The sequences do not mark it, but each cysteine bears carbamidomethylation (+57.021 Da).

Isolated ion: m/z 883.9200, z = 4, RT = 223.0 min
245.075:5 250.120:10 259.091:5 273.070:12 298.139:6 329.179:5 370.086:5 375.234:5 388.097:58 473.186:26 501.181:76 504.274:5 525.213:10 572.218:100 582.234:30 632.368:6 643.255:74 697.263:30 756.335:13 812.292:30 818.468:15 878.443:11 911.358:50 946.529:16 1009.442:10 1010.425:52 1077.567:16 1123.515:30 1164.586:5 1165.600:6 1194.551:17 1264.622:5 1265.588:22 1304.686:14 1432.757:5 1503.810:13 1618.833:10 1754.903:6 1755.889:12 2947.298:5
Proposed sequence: TNISDEESEQATEMLVHN[Deamidated]AQNLMQSVKETVR [0.55] / TNISDEESEQATEMLVHNAQNLMQSVKETVR as its M+1 isotope [0.25] / TNISDEESEQ[Deamidated]ATEMLVHNAQNLMQSVKETVR [0.05]
Measured neutral mass: 3531.651 Da
Ions assigned (best match): {"329.179": "b3", "375.234": "y3", "504.274": "y4", "632.368": "y5", "643.255": "b6-NH3", "818.468": "y7", "878.443": "y15++", "946.529": "y8", "1077.567": "y9", "1264.622": "y22++", "1304.686": "y11", "1432.757": "y12", "1503.810": "y13", "1618.833": "y14", "1755.889": "y15"}

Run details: Organism of origin: Homo sapiens. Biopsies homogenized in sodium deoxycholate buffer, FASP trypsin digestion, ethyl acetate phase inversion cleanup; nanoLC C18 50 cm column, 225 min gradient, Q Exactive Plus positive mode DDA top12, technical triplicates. Cleavage enzyme: trypsin. Peptides were fragmented with HCD.